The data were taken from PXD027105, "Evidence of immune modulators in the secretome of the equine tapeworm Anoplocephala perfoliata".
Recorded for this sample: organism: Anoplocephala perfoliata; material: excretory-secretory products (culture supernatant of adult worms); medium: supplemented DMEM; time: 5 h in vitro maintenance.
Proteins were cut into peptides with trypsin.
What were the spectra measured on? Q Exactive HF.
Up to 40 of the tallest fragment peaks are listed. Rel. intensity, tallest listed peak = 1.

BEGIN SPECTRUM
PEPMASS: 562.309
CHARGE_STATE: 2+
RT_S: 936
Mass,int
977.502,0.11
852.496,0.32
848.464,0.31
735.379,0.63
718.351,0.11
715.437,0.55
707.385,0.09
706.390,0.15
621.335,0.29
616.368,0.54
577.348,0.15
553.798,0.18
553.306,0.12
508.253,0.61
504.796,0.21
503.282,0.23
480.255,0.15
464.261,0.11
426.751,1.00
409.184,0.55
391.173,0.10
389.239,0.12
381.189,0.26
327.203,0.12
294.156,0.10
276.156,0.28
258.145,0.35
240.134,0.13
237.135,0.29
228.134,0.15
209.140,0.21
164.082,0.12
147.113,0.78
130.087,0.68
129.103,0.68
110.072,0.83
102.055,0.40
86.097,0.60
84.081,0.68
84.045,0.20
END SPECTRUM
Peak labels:
ion	m/z
y1	147.113
y2	276.156
y3	389.239
y4	503.282
y5	616.368
y6	715.437
y7	852.496
y7(2+)	426.751
y9(2+)	504.796
b4	409.184
b5	508.253
b6	621.335
b7	735.379
b8	848.464
b9	977.502
y1-H2O	129.103
y1-NH3	130.087
y2-H2O	258.145
b4-H2O	391.173
b7-NH3	718.351
b9-H2O(2+)	480.255
a4	381.189
a7	707.385
p-H2O(2+)	553.306
p-NH3(2+)	553.798
int VH-CO	209.140
int IN	228.134
int VH	237.135
int GVH	294.156
int VIN	327.203
int HVIN	464.261
imm. E-H2O	84.045
imm. K-NH3	84.081
imm. L/I	86.097
imm. E	102.055
imm. H	110.072
Sequences that fit: {"N(+0.98)GVHVINLEK": "high, 99%"}
Modifications: deamidation on N1
Calculated monoisotopic mass: 1122.6033 Da
Cleavages seen: 8 of 9
Observed mass: 1122.603 Da
Stretches of unproven order: G2-V3